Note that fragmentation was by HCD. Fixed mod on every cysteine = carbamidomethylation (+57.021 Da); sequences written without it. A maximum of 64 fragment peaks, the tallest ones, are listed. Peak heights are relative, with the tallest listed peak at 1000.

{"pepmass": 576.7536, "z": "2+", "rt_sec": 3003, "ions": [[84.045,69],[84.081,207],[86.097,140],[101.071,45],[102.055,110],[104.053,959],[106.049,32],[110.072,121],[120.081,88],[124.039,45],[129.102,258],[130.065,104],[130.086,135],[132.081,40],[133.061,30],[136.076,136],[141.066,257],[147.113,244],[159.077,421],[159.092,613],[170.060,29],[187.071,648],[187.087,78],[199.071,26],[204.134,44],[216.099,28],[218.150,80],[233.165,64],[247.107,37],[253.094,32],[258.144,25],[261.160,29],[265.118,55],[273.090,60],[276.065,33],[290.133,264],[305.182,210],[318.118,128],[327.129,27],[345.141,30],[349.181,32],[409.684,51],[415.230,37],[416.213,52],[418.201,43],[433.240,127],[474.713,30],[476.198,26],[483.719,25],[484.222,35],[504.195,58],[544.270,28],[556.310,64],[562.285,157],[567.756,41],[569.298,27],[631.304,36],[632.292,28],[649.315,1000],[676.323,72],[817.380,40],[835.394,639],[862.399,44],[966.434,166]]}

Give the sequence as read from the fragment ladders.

The precursor at m/z 576.7536 with charge 2+ has a neutral mass of 1151.493 Da.

y-ion ladder, read starting at the C-terminus, from H2O plus a proton (19.018):
y1 147.113: +128.095 = K
y2 218.150: +71.037 = A
y3 305.182: +87.032 = S
y4 433.240: +128.058 = Q
y5 562.285: +129.045 = E
y6 649.315: +87.030 = S
y7 835.394: +186.079 = W
y8 966.434: +131.040 = M
From: last y ion; to: whole peptide (MH+); difference: 186.07 = possibly W, or A + D, or E + G

b series (read from the N-terminus; start 1.007, a proton):
b? 187.071: +186.064 = possibly W, or A + D, or E + G
b? 504.195: +317.124 = possibly M + W

These steps get as far as [186.064]MWSEQSAK, leaving the gaps open.

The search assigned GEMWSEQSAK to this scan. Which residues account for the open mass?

GE weighs 186.064, for the gap of 186.064.
Total: 1151.492 Da calculated, 1151.493 Da from the precursor.

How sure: 99%
Fragment assignments: y1 +K at 147.113, y2 +A at 218.150, y3 +S at 305.182, y4 +Q at 433.240, y5 +E at 562.285, y6 +S at 649.315, y7 +W at 835.394, y7(2+) at 418.201, y8 +M at 966.434, y8(2+) at 483.719, b2 +GE at 187.071, b4 +MW at 504.195, y1-H2O at 129.102, y1-NH3 at 130.086, y4-H2O at 415.230, y4-NH3 at 416.213, y5-H2O at 544.270, y6-H2O at 631.304, y6-NH3 at 632.292, y7-H2O at 817.380, y7-NH3(2+) at 409.684, y8-H2O(2+) at 474.713, a2 at 159.077, a4 at 476.198, QS internal at 216.099, SEQ-H2O internal at 327.129, SEQ internal at 345.141, imm E-H2O at 84.045, imm K-NH3 at 84.081, imm Q at 101.071, imm E at 102.055, imm M at 104.053, imm W at 159.092